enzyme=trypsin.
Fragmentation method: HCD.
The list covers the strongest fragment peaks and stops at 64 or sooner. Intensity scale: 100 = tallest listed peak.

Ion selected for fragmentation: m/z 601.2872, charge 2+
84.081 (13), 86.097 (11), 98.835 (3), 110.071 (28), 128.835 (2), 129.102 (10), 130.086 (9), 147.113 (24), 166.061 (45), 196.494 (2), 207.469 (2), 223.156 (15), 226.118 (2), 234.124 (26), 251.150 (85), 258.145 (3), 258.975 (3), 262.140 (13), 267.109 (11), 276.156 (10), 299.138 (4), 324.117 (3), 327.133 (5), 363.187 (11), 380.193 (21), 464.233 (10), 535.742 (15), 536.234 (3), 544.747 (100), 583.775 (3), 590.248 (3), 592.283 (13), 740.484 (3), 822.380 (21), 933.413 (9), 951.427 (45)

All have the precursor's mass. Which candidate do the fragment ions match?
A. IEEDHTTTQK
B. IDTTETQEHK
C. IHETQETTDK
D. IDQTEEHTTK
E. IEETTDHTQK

(C)
In terms of matched b and y ions, the counts are 2 for A, 2 for B, 9 for C, 2 for D and 2 for E.

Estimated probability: 99%
Marked peaks:
- 84.081: Imm-K-NH3
- 86.097: Imm-L/I
- 110.071: Imm-H
- 129.102: y(1)-H2O
- 130.086: y(1)-NH3
- 147.113: y(1)
- 223.156: a(2)
- 251.150: b(2)
- 262.140: y(2)
- 267.109: int. HE
- 363.187: y(3)
- 380.193: b(3)
- 464.233: y(4)
- 535.742: y(9)-H2O++
- 536.234: y(9)-NH3++
- 544.747: y(9)++
- 592.283: p-H2O++
- 822.380: y(7)
- 933.413: y(8)-H2O
- 951.427: y(8)